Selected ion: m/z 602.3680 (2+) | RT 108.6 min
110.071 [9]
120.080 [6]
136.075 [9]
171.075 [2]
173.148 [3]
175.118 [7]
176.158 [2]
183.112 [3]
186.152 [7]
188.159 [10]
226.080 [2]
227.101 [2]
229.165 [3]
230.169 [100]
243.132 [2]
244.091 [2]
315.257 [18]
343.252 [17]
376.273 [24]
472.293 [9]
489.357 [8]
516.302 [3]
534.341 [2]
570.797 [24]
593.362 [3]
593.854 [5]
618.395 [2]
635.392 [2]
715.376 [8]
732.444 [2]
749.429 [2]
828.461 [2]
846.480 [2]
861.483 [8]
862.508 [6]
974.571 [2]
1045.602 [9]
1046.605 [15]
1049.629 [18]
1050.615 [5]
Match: (tmt)-LEGADIK(tmt)
Estimated probability: 0.80
Peaks accounted for:
tag ion	230.169
internal-GAD	244.091
a1	315.257
b1	343.252
y1	376.273
b2	472.293
y2	489.357
precursor-H2O 2+	593.362
precursor-NH3 2+	593.854
b5	715.376
y5	732.444
b6	828.461
y6	861.483

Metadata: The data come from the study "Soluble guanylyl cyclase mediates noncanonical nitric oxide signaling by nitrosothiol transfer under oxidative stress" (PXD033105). Species listed for the study: Mus musculus and Rattus norvegicus. Proteins digested with trypsin, TMT 10-plex labelled, pooled, high-pH RP fractionated; biotinylated (formerly S-nitrosated) peptides enriched by avidin affinity; nano-LC C18 on Orbitrap, data-dependent CID MS/MS. Protease used: trypsin. Source instrument: Q Exactive HF.